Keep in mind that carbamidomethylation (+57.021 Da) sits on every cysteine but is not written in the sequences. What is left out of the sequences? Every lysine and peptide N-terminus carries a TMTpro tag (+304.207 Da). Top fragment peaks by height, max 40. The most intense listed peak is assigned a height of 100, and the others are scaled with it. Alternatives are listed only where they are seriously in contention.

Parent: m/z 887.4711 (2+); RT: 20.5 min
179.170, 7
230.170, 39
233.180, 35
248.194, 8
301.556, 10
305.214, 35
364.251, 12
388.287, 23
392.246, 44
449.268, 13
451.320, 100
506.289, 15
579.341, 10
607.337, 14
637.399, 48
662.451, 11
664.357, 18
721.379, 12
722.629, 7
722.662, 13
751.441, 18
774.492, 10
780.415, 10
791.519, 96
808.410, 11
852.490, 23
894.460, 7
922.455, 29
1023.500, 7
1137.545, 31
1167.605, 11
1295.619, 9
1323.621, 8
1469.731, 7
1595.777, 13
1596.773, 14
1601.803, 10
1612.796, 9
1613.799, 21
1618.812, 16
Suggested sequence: SGGTGGSNTNWK (99%)
PTMs: only the fixed ones; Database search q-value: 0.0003; Neutral mass: 1772.928 Da
Fragment annotation:
y1+ +K: 451.320
y2+ +W: 637.399
y3+ +N: 751.441
y4+ +T: 852.490
y8+: 1167.605
b1+ +S: 392.246
b2+ +G: 449.268
b3+ +G: 506.289
b4+ +T: 607.337
b5+ +G: 664.357
b6+ +G: 721.379
b7+ +S: 808.410
b8+ +N: 922.455
b9+ +T: 1023.500
b10+ +N: 1137.545
b11+ +W: 1323.621
a1+: 364.251
a4+: 579.341
a7+: 780.415
a8+: 894.460
whole tag: 305.214

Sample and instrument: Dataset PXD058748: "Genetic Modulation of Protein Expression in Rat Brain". Derived from Rattus norvegicus. Conditions of this sample: material: whole brain. Cleaved with trypsin. The peptide ions were fragmented by HCD; the mass spectrometer was Orbitrap Fusion.